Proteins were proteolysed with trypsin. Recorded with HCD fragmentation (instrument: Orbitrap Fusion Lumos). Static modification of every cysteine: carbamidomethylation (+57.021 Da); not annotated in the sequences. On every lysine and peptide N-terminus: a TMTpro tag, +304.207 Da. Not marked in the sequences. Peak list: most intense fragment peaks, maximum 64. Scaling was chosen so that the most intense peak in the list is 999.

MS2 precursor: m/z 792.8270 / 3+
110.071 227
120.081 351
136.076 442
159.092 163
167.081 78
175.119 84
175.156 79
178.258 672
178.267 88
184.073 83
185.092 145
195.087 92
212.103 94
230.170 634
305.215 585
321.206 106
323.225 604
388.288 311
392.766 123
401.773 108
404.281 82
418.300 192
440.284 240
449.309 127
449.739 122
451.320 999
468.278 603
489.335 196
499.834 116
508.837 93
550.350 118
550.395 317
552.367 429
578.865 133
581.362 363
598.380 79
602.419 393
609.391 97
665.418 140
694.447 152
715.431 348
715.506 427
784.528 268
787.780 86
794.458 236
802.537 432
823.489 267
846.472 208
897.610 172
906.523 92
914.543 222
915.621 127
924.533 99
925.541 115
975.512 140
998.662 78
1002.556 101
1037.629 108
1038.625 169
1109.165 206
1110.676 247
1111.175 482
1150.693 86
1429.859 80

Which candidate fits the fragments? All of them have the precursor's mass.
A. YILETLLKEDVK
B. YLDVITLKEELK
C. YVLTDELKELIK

Candidate A. Matched b and y ion counts: 10 for A, 3 for B and 2 for C.

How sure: 99%
Labelled peaks:
ion	m/z
immonium Y	136.076
whole tag	305.215
a1	440.284
y1	451.320
b1	468.278
y2	550.395
b2	581.362
y3	665.418
b3	694.447
y4	794.458
b4	823.489
b5-H2O	906.523
b5	924.533
b5 M+1	925.541
b6	1037.629
Probable co-eluting peptide: LALLSLTTGGTAEMYTK (3+, m/z 793.46): b2 489.335, y2 552.367, b3 602.419, y3 715.431, b4 715.506, b5 802.537, y4 846.472, b6 915.621, y5 975.512